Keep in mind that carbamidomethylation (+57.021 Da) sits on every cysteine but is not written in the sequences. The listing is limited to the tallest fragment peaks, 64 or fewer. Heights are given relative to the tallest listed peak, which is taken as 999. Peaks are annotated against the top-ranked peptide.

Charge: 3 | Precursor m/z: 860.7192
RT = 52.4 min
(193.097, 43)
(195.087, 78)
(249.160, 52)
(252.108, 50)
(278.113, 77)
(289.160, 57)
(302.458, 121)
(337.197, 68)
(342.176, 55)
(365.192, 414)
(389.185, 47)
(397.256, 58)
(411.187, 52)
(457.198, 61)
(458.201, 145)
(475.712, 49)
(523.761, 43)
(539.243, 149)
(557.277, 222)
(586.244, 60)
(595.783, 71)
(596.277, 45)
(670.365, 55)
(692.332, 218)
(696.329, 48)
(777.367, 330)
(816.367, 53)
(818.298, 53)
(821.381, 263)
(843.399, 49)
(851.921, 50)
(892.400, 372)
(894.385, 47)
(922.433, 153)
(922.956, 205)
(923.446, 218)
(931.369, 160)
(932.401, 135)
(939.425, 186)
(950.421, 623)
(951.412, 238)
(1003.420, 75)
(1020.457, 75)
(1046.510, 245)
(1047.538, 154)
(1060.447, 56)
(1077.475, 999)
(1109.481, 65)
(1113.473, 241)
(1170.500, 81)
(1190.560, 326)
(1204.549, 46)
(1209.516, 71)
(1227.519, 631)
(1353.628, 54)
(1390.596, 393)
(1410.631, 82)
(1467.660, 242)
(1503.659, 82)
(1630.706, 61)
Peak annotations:
- 1077.475: y9
- 1227.519: b12
- 950.421: b9
- 365.192: b4
- 1390.596: b13
- 892.400: y7
- 777.367: y6
- 1190.560: y10
- 821.381: b8
- 1467.660: y13
- 1113.473: b10
- 557.277: y4
- 692.332: b7
- 539.243: y9^2+
- 932.401: b9-18
- 1503.659: b14
- 1410.631: y12
- 1170.500: b11
- 195.087: b2
- 278.113: int YGG
- 1003.420: y8-17
- 1020.457: y8
- 595.783: y10^2+
- 1209.516: b12-18
- 337.197: a4
- 1630.706: y14
- 397.256: y3
- 1060.447: y9-17
- 1353.628: y11
- 411.187: b8^2+
- 252.108: b3
- 475.712: b9^2+
- 389.185: y6^2+
Rank 1: HGGLPTEEEYGGYLGQDGYCHIK
ID confidence: 0.99
Chemical formula: C113H162N30O38S
Monoisotopic mass: 2579.1387 Da
Mass error: -1.1 ppm
Share of listed intensity explained: 71%
Bond coverage: 16 of 22
From protein: Uncharacterized protein (100119862, A0A7M7GAV4)
Organism: Nasonia vitripennis
Precursor neutral mass: 2579.136 Da

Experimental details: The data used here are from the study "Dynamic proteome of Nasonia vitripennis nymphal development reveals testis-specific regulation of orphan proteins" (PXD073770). The sample was obtained from Nasonia vitripennis. Digestion: trypsin. Spectrometer: Q Exactive HF.